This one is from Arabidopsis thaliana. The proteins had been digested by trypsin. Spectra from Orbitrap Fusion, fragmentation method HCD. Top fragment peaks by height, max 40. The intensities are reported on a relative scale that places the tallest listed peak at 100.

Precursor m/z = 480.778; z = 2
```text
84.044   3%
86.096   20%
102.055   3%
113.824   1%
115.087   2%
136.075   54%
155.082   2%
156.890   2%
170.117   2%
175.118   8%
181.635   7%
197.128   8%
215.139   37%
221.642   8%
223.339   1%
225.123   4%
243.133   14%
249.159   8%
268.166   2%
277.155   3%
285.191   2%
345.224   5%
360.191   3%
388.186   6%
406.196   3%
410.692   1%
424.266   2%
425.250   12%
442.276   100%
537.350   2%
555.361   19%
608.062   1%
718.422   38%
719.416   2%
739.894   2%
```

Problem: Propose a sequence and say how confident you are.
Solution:
  ELYLPGLR, high

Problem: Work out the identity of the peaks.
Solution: [(442.276, "y4"), (136.075, "immonium Y"), (718.422, "y6"), (215.139, "a2"), (86.096, "immonium L/I"), (555.361, "y5"), (243.133, "b2"), (425.250, "y4-NH3"), (221.642, "y4²⁺"), (175.118, "y1"), (249.159, "internal-LY-CO"), (388.186, "b3-H2O"), (345.224, "y3"), (225.123, "b2-H2O"), (406.196, "b3"), (277.155, "internal-LY"), (102.055, "a1"), (84.044, "immonium E-H2O"), (268.166, "internal-LPG"), (155.082, "internal-PG"), (424.266, "y4-H2O")]

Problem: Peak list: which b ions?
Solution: b2 and b3.

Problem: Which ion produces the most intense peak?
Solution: m/z 442.276 is y4: the last 4 residues (PGLR), charge 1+.

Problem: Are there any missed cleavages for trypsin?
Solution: No missed cleavages.

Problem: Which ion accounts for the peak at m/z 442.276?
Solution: m/z 442.276 is due to y4, that is, the last 4 residues (PGLR), charge 1+.